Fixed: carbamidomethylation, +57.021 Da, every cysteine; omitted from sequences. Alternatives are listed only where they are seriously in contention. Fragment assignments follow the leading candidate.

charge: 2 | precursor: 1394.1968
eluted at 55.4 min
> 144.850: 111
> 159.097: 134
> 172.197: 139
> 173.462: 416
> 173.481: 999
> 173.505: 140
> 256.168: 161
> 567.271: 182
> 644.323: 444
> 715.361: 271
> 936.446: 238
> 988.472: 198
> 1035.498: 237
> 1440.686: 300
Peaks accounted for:
| m/z | ion |
|---|---|
| 644.323 | y6 |
| 715.361 | y7 +A |
| 988.472 | y10 +SAD |
| 1440.686 | y16 |
| 936.446 | b9 |
| 1035.498 | b10 +V |
Likeliest peptide: AYLADPSAFVVAAAPAAAAASADAPAAEEK (tentative)
Precursor neutral mass: 2786.379 Da

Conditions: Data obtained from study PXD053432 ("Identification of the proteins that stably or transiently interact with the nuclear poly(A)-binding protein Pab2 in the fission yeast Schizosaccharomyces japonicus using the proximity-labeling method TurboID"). This sample is of Schizosaccharomyces japonicus origin. Recorded for this sample: material: vegetative cells; genotype: Pab2-TurboID fusion; treatment: bait: Pab2-TurboID proximity labeling; extract: streptavidin enrichment of biotinylated proteins. The digestion used trypsin. For these measurements the instrument was Orbitrap Fusion and fragmentation was done by HCD.